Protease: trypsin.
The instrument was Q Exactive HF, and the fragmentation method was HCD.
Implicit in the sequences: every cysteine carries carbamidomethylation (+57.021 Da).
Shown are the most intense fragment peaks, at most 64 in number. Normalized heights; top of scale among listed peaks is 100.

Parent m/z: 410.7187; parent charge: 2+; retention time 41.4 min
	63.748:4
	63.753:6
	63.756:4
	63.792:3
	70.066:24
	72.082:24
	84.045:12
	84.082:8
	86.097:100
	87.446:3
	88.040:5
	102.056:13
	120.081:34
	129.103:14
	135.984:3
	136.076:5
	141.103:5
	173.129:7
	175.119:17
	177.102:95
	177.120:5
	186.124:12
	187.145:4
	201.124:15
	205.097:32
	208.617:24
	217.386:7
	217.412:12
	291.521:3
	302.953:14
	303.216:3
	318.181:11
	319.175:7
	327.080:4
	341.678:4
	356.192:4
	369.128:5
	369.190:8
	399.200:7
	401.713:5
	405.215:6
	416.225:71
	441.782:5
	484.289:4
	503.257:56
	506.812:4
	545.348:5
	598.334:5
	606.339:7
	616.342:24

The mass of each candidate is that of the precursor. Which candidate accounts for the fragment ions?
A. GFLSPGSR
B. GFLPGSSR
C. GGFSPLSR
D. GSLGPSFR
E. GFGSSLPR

GFLSPGSR, option A. The matched b and y ions number 9 for A, 5 for B, 1 for C, 1 for D and 3 for E.

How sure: 0.99
Interpreted peaks: Imm-L/I at 86.097, a2 at 177.102, y4 at 416.225, y5 at 503.257, Imm-F at 120.081, b2 at 205.097, Imm-P at 70.066, y4 2+ at 208.617, y6 at 616.342, y1 at 175.119, int. LS at 201.124, b3 at 318.181, int. LS-CO at 173.129, y3 at 319.175, y4-NH3 at 399.200, b4 at 405.215, precursor-H2O 2+ at 401.713, y6-H2O at 598.334